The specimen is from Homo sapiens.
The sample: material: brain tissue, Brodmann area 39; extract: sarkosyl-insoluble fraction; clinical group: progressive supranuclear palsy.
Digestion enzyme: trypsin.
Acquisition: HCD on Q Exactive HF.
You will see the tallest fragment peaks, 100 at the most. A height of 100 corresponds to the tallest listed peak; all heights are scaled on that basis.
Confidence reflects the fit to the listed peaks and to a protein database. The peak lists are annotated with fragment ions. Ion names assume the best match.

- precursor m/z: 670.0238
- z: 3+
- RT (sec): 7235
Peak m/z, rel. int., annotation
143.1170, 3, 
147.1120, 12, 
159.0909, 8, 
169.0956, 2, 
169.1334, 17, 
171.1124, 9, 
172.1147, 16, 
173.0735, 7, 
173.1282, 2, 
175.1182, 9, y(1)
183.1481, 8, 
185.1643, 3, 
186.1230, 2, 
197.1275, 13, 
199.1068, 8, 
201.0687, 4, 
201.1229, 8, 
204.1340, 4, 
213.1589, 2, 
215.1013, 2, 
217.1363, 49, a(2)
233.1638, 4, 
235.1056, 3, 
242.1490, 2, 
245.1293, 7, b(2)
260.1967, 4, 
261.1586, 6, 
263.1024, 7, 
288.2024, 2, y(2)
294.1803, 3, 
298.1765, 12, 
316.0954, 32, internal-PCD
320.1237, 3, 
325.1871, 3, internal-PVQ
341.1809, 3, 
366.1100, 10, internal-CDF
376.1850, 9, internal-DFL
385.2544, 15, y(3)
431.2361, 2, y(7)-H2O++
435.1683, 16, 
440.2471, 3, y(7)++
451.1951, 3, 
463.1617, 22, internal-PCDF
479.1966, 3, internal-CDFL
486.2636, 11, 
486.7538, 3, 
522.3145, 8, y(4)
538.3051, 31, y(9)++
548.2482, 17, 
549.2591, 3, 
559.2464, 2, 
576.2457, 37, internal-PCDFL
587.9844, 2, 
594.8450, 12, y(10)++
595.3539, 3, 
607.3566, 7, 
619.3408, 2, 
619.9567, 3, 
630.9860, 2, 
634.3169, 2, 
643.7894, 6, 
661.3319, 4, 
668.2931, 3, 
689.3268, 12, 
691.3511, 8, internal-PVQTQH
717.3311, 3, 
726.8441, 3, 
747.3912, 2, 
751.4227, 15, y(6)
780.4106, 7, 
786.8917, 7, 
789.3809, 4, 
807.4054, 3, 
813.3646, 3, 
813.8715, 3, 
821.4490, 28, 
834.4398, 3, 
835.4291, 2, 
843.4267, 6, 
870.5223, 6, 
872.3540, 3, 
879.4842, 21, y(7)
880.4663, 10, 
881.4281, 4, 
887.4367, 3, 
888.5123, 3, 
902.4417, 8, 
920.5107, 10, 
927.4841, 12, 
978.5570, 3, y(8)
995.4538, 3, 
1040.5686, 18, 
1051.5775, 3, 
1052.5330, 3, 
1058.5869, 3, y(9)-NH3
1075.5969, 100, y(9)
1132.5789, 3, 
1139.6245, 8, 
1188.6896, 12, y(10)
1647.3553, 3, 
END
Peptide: MIPCDFLIPVQTQHPIR (0.99)
PTMs: none; Formula: C91H146N24O23S2; Theoretical neutral mass: 2007.0434 Da; Backbone bonds with an ion: 10 of 16; Protein match: Glucose-6-phosphate isomerase (GPI, P06744); Species: Homo sapiens; Order not fixed by the main ion series: M1-I2, P3-L7, T12-Q13